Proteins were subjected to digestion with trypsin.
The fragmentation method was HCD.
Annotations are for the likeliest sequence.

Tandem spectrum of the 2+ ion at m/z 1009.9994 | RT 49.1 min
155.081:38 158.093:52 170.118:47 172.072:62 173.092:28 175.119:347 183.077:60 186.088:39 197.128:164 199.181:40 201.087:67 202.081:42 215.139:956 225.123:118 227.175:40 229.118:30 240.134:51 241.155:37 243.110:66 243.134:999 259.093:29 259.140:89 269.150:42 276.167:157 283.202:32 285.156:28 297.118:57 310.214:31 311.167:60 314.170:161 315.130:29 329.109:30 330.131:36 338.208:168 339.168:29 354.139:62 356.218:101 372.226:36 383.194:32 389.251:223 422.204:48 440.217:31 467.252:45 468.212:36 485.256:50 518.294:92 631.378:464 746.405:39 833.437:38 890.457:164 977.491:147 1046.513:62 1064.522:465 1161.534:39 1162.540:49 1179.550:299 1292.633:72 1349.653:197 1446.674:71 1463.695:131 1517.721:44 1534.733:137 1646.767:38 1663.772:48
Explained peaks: 175.12 is y1, 276.17 is y2, 389.25 is y3, 518.29 is y4, 631.38 is y5, 746.41 is y6, 833.44 is y7, 890.46 is y8, 977.49 is y9, 1064.52 is y10, 1179.55 is y11, 1292.63 is y12, 1349.65 is y13, 1463.70 is y14, 1534.73 is y15, 1663.77 is y16, 243.13 is b2, 356.22 is b3, 485.26 is b4, 158.09 is y1-NH3, 259.14 is y2-NH3, 372.23 is y3-NH3, 1046.51 is y10-H2O, 1161.53 is y11-H2O, 1446.67 is y14-NH3, 1517.72 is y15-NH3, 225.12 is b2-H2O, 338.21 is b3-H2O, 467.25 is b4-H2O, 215.14 is a2, 172.07 is int(NG), 173.09 is int(EA-CO), 183.08 is int(EA-H2O), 186.09 is int(AN), 199.18 is int(IL-CO), 201.09 is int(EA), 227.18 is int(IL), 229.12 is int(LD), 243.11 is int(ANG), 285.16 is int(NGL), 297.12 is int(EAN-H2O), 314.17 is int(LEA), 315.13 is int(EAN), 1162.54 is y11-H2O 13C
Candidate: EILEANGLDSSGSDLEITR
Est. probability: 0.99
Elemental formula: C83H139N23O35 | Calculated mass: 2017.9804 Da | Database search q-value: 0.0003 | Order not fixed by the main ion series: E1-I2